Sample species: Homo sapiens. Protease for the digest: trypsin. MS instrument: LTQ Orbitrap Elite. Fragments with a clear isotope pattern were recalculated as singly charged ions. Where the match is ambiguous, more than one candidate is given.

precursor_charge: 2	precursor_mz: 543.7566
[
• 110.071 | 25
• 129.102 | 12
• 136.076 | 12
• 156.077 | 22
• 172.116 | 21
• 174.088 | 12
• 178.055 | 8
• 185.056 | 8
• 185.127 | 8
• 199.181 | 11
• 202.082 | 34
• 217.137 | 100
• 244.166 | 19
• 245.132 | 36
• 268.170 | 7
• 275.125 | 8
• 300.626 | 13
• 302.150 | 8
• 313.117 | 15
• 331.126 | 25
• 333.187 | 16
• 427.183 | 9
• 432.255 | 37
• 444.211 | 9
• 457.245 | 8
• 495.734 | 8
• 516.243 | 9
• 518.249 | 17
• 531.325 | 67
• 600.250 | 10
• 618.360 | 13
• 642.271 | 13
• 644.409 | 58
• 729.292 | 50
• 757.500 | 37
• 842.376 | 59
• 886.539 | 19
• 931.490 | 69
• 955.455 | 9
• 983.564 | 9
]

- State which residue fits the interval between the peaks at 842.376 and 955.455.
  The residue matching the gap of 113.079 is leucine or isoleucine (L/I), residue mass 113.084.

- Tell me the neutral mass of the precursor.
  The m/z less the proton mass (1.00728), all multiplied by 2, is 1085.499 Da.

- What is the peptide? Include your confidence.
  1. MLLSDFSHH [99%]

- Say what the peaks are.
  156.08: y1, 642.27: y5, 729.29: y6, 842.38: y7, 955.46: y8, 245.13: b2, 275.13: y2-H2O, 217.14: a2, 110.07: imm H

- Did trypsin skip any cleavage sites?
  Missed cleavages: none.